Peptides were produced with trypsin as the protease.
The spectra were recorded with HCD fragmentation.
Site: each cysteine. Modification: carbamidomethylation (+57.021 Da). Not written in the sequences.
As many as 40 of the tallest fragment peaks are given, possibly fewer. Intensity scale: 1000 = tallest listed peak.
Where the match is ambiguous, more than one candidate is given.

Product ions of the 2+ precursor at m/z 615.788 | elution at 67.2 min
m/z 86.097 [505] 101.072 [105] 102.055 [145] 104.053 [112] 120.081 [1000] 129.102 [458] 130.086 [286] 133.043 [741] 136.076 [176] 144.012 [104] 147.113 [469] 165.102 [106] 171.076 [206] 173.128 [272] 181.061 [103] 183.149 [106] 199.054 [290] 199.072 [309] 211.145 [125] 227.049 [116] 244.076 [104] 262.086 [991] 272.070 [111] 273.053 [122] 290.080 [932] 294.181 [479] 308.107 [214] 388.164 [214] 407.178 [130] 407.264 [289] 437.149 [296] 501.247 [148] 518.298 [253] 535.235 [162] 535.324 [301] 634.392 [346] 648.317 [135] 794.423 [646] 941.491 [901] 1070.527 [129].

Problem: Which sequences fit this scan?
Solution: CEFCVQLFK (very strong)

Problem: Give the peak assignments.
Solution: 147.113 is y1, 294.181 is y2, 407.264 is y3, 535.324 is y4, 634.392 is y5, 794.423 is y6, 941.491 is y7, 1070.527 is y8, 290.080 is b2, 437.149 is b3, 129.102 is y1-H2O, 130.086 is y1-NH3, 518.298 is y4-NH3, 272.070 is b2-H2O, 133.043 is a1, 262.086 is a2, 308.107 is int(FC), 388.164 is int(CVQ), 407.178 is int(FCV), 501.247 is int(CVQL), 535.235 is int(FCVQ), 86.097 is imm. L/I, 101.072 is imm. Q, 102.055 is imm. E, 120.081 is imm. F